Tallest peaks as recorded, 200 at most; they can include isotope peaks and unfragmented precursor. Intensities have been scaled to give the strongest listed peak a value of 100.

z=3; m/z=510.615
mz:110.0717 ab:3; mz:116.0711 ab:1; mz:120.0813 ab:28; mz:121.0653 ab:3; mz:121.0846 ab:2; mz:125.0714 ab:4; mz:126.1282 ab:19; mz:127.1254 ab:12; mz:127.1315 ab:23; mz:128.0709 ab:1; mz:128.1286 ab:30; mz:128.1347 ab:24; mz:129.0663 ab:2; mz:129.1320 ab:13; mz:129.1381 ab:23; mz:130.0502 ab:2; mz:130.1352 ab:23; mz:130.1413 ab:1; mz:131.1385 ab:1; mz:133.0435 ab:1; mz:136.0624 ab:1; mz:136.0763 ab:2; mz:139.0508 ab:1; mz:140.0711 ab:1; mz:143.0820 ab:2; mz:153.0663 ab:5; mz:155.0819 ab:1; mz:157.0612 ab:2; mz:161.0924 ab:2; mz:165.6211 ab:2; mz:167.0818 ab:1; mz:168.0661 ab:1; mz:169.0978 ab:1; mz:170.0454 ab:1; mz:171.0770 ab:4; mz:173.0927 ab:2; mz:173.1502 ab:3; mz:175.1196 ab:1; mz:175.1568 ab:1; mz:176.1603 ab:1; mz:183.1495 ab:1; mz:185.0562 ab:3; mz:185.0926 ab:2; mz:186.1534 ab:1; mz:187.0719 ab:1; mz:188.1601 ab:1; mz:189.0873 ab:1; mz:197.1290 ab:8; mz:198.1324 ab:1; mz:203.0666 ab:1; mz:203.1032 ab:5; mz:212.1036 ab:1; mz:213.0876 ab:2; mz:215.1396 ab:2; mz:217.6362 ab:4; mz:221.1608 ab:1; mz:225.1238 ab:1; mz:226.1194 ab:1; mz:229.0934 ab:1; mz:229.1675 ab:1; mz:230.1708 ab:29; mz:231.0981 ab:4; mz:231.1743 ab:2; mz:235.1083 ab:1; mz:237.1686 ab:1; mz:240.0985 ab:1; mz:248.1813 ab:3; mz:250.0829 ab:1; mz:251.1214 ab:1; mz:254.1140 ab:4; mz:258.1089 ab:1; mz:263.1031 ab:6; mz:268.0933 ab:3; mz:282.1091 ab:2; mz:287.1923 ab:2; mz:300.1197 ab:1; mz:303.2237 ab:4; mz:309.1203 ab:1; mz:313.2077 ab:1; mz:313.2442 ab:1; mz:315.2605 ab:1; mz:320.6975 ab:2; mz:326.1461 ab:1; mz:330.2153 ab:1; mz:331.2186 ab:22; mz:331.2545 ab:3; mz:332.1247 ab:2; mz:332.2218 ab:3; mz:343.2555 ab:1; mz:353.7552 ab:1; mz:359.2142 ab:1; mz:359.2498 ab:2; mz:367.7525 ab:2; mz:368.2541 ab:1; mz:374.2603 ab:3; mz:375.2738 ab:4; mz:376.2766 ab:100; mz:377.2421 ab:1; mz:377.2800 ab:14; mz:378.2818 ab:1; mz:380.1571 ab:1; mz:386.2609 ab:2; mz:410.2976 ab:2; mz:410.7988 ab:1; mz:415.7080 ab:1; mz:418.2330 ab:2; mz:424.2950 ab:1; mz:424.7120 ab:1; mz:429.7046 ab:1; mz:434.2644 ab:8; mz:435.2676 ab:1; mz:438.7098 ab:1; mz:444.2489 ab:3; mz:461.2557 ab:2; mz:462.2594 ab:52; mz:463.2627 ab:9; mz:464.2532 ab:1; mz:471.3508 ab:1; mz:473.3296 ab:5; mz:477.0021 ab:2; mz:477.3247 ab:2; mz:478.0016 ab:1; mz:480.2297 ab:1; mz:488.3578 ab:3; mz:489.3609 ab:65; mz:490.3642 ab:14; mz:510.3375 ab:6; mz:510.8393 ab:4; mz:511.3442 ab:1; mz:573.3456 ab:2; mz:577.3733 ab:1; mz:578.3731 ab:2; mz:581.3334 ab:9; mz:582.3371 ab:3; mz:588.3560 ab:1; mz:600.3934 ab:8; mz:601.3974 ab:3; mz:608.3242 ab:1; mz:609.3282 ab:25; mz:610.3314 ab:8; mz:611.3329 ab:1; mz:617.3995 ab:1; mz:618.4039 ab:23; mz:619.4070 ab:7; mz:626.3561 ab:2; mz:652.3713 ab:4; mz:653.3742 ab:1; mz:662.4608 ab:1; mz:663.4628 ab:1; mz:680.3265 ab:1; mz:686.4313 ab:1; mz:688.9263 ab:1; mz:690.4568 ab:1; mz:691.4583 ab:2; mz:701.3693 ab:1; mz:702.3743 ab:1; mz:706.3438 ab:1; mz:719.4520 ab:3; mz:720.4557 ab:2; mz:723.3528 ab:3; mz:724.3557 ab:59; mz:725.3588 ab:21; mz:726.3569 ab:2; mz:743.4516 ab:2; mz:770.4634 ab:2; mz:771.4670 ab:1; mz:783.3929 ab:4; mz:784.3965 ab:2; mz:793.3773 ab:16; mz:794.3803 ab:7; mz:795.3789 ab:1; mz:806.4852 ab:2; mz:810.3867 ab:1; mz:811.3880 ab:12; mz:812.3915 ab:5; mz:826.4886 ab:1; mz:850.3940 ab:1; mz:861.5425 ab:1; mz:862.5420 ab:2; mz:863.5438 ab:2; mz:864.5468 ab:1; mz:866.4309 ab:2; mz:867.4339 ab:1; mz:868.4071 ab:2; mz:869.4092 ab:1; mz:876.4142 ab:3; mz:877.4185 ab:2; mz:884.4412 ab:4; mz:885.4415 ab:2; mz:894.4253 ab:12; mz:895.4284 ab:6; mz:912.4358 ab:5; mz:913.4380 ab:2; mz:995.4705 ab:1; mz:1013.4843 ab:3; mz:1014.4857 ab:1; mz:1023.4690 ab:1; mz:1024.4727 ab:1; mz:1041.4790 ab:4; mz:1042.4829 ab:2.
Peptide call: [TMT6plex]-TMFN[Deamidated]STEIK[TMT6plex]
Probability correct: 0.99
Modifications: a TMT 6/10/11-plex tag on the N-terminus, deamidation on N4 and a TMT 6/10/11-plex tag on K9; Intensity explained: 80%; Protein's organism: Mus musculus; Measured neutral mass: 1528.823 Da
Ion assignments:
120.08: immonium F
121.08: immonium F 13C
126.13: tag reporter
127.13: tag reporter
127.13: tag reporter
128.13: tag reporter
128.13: tag reporter
129.13: tag reporter
129.14: tag reporter
130.14: tag reporter
130.14: tag reporter
131.14: tag reporter
161.09: int. ST-CO
171.08: int. ST-H2O
185.06: int. N[Deamidated]S-H2O
189.09: int. ST
203.07: int. N[Deamidated]S
203.10: int. TE-CO
213.09: int. TE-H2O
230.17: cleaved tag
231.10: int. TE
231.17: cleaved tag 13C
235.11: int. FN[Deamidated]-CO
263.10: int. FN[Deamidated]
303.22: a1
331.22: b1
332.22: b1 13C
359.25: y1-NH3
376.28: y1
377.28: y1 13C
378.28: y1 13C2
434.26: a2
435.27: a2 13C
444.25: b2-H2O
461.26: y6²⁺
462.26: b2
463.26: b2 13C
471.35: y2-H2O
489.36: y2
490.36: y2 13C
581.33: a3
582.34: a3 13C
600.39: y3-H2O
601.40: y3-H2O 13C
609.33: b3
610.33: b3 13C
611.33: b3 13C2
618.40: y3
619.41: y3 13C
706.34: b4-H2O
719.45: y4
720.46: y4 13C
724.36: b4
725.36: b4 13C
726.36: b4 13C2
783.39: a5
784.40: a5 13C
793.38: b5-H2O
794.38: b5-H2O 13C
795.38: b5-H2O 13C2
806.49: y5
811.39: b5
812.39: b5 13C
884.44: a6
885.44: a6 13C
894.43: b6-H2O
895.43: b6-H2O 13C
912.44: b6
913.44: b6 13C
1013.48: a7
1014.49: a7 13C
1023.47: b7-H2O
1024.47: b7-H2O 13C
1041.48: b7
1042.48: b7 13C

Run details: Species sampled: Mus musculus. The sample: strain: C57BL/6J; material: pancreatic islets.